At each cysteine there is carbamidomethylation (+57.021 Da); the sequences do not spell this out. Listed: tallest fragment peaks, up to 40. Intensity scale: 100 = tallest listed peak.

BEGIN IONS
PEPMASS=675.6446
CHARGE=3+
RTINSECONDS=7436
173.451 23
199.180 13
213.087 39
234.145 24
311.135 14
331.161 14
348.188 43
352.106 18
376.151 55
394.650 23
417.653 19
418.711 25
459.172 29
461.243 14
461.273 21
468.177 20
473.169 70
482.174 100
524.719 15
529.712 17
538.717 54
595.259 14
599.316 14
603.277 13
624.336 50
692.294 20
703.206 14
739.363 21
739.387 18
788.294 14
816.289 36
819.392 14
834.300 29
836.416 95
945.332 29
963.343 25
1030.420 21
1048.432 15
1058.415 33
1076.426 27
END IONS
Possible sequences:
#1 EGFGYELELIPDYLNSK with a calcium ion in place of two protons (+37.947 Da); the site is not settled - 0.90
Protein match: 4-phosphoerythronate dehydrogenase (pdxB, D5RE86) | Organism: Fusobacterium nucleatum
Labelled peaks: [(836.416, "y7"), (376.151, "internal PDY"), (624.336, "y5"), (348.188, "y3"), (213.087, "internal PD"), (816.289, "b7-18"), (1058.415, "b9-18"), (945.332, "b8-18"), (834.300, "b7"), (1076.426, "b9"), (418.711, "y7^2+"), (963.343, "b8"), (234.145, "y2"), (461.273, "y4"), (739.363, "y6"), (1048.432, "a9"), (819.392, "y7-17"), (331.161, "y3-17"), (703.206, "b6-18"), (603.277, "internal PDYLN")]

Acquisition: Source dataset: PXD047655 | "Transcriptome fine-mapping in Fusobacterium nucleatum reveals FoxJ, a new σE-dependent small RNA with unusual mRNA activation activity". Sample: Fusobacterium nucleatum subsp. nucleatum ATCC 23726. Recorded for this sample: strain: ATCC 23726; material: cells; genome: NZ_CP028109.1. Digested with trypsin. Measured on Orbitrap Fusion (HCD).